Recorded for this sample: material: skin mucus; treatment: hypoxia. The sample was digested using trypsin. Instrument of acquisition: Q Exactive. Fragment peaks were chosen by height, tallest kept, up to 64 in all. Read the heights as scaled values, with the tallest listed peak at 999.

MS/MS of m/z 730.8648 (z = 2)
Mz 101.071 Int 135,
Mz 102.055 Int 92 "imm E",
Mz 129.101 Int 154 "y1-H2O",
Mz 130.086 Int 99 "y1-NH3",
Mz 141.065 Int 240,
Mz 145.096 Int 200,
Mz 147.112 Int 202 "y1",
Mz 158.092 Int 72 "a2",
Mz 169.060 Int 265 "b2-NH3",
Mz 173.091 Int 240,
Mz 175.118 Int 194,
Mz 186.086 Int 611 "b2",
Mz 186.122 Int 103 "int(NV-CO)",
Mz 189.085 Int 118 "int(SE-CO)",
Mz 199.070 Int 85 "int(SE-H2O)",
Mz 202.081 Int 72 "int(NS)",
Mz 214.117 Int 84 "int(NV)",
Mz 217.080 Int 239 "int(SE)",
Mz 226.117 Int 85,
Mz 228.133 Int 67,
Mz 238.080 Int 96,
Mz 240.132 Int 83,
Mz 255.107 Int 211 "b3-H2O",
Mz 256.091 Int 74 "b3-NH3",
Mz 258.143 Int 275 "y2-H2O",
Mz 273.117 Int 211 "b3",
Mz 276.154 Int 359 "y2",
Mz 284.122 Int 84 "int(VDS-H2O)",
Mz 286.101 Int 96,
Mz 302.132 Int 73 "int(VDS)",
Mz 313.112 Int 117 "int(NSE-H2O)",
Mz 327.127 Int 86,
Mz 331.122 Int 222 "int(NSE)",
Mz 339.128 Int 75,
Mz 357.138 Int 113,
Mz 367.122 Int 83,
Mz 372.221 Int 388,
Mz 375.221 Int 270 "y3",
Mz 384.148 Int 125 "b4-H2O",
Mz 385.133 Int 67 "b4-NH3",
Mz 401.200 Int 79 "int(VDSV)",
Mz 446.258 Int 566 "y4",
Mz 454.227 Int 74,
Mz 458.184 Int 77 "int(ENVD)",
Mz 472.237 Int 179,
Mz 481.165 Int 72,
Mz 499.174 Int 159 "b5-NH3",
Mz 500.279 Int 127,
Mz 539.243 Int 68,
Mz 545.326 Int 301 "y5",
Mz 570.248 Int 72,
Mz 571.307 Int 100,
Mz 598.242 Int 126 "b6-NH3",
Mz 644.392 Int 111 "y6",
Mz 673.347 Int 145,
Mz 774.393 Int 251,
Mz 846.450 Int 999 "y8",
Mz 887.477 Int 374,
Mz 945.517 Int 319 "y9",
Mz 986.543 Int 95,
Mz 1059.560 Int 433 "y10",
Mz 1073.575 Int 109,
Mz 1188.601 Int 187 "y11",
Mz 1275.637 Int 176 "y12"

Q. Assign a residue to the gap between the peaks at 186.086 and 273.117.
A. That is a gap of 87.031, so it matches serine (S) (residue mass 87.032).

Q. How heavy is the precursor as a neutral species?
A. 1459.715 Da. Working: subtract the proton mass 1.00728 from the m/z, then multiply by 2.

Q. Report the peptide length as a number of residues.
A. Its length is 14 residues.

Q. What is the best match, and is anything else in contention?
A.
* ANSENVDSVVAVEK	99%

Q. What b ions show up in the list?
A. b2 and b3.

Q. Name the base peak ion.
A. The peak at m/z 846.450 is the ion y8, which here means the last 8 residues (DSVVAVEK), charge 1+.